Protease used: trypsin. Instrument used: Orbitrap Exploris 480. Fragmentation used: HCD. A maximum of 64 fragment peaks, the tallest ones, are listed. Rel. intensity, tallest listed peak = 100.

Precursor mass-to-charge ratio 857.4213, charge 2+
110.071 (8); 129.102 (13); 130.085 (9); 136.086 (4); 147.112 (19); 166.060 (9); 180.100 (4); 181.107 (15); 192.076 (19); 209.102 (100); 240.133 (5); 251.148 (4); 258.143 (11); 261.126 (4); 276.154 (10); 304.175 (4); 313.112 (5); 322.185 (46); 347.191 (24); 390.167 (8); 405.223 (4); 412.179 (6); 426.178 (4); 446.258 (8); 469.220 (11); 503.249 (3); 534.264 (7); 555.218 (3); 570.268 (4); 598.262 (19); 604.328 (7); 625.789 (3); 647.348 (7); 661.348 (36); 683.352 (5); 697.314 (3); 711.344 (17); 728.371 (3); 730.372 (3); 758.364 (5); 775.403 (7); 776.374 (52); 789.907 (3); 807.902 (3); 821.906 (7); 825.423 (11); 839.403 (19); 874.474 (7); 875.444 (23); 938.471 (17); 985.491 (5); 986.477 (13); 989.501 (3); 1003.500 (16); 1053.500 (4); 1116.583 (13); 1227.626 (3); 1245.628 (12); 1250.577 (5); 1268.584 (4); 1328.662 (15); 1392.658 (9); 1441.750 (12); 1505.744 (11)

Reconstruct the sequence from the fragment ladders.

Neutral mass 1712.828 Da (precursor m/z 857.4213, 2+).

Here is the y series, read from the C-terminus and starting from water plus a proton (19.018):
y1 147.112: +128.094 = K
y2 276.154: +129.042 = E
y3 347.191: +71.037 = A
y4 446.258: +99.067 = V
y6 604.328: +158.070 = perhaps A + S, or G + T (order unknown)
y7 661.348: +57.020 = G
y8 776.374: +115.026 = perhaps D
y9 875.444: +99.070 = V
y10 1003.500: +128.056 = Q
y11 1116.583: +113.083 = L/I
y12 1245.628: +129.045 = E
y13 1392.658: +147.030 = M(+15.99)
y14 1505.744: +113.086 = L/I
From the last y ion to the intact peptide (MH+): 208.09 = perhaps A + H (order unknown)

Starting from a proton (1.007), the b series reads from the N-terminus:
b2 209.102: +208.095 = perhaps A + H (order unknown)
b3 322.185: +113.083 = L/I
b4 469.220: +147.035 = M(+15.99)
b5 598.262: +129.042 = E
b6 711.344: +113.082 = L/I
b7 839.403: +128.059 = Q
b8 938.471: +99.068 = V
b9 1053.500: +115.029 = perhaps D
b(n) 1268.584: +215.084 = perhaps N + T, or Q + S (order unknown)

Reading, N- to C-terminus: (208.095 Da)LM(+15.99)ELQV(115.029 Da)G(158.070 Da)VAEK (unresolved stretches are given as masses). L = Leu or Ile.

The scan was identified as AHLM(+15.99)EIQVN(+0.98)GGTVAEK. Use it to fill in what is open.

AH accounts for the 208.095 gap (calc. 208.096).
N(+0.98) accounts for the 115.029 gap (calc. 115.027).
GT accounts for the 158.070 gap (calc. 158.069).
The whole peptide comes to 1712.840 Da, against 1712.828 measured.

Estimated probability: 99%
Peak annotations: 147.112 [y1] | 276.154 [y2] | 347.191 [y3] | 446.258 [y4] | 604.328 [y6] | 661.348 [y7] | 776.374 [y8] | 875.444 [y9] | 1003.500 [y10] | 1116.583 [y11] | 1245.628 [y12] | 1392.658 [y13] | 1505.744 [y14] | 821.906 [y15^2] | 209.102 [b2] | 322.185 [b3] | 469.220 [b4] | 598.262 [b5] | 711.344 [b6] | 839.403 [b7] | 938.471 [b8] | 1053.500 [b9] | 1268.584 [b12] | 129.102 [y1-18] | 130.085 [y1-17] | 258.143 [y2-18] | 758.364 [y8-18] | 985.491 [y10-18] | 986.477 [y10-17] | 1328.662 [y13-64] | 1441.750 [y14-64] | 789.907 [y15-64^2] | 304.175 [b3-18] | 405.223 [b4-64] | 534.264 [b5-64] | 647.348 [b6-64] | 775.403 [b7-64] | 874.474 [b8-64] | 989.501 [b9-64] | 1250.577 [b12-18] | 625.789 [b12-18^2] | 181.107 [a2] | 570.268 [a5] | 683.352 [a6] | 825.423 [precursor-64^2] | 251.148 [int HL] | 261.126 [int LM(+15.99)] | 390.167 [int LM(+15.99)E] | 503.249 [int LM(+15.99)EI] | 110.071 [imm H]